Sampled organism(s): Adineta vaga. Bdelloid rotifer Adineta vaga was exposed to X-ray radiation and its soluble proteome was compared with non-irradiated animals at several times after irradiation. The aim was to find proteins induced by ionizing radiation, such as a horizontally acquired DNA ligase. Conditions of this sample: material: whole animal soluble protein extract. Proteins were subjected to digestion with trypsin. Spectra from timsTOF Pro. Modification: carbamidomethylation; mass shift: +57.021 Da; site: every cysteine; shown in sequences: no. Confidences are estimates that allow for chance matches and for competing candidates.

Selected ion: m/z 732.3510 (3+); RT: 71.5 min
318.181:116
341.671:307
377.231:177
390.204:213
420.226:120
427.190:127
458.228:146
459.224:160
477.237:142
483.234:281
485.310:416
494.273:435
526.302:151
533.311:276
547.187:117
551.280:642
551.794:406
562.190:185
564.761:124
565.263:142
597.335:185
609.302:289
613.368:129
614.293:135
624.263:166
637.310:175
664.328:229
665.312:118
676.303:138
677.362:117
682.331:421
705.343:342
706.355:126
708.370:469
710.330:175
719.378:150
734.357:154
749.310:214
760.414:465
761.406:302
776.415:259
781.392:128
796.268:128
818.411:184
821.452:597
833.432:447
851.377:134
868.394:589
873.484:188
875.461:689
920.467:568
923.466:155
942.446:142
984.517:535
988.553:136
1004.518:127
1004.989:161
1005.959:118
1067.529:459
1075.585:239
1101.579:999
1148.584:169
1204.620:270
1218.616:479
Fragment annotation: y4 (420.226) | y5 (533.311) | y6 (719.378) | y7 (776.415) | y8 (833.432) | y9 (920.467) | y10 (1067.529) | y12(2+) (664.328) | y18(2+) (1004.989) | b8 (868.394) | b9(2+) (483.234) | b10(2+) (564.761) | b13(2+) (710.330) | b8-NH3 (851.377) | int. PGLHYN (682.331) | b10(2+) isotope (565.263)
Interpretation: GEPGLHYNPYFSGGWIAMAK (confident)
Modifications: none | Monoisotopic mass: 2194.0306 Da | Explained intensity: 27% | Cleavages seen: 10 of 19
Likely also present: FVAYYIVDGYVR, 2+, precursor 732.88. Ions: b3 (318.181) | y4 (494.273) | y5 (609.302) | y6 (708.370) | y7 (821.452) | y8 (984.517) | y10 (1218.616)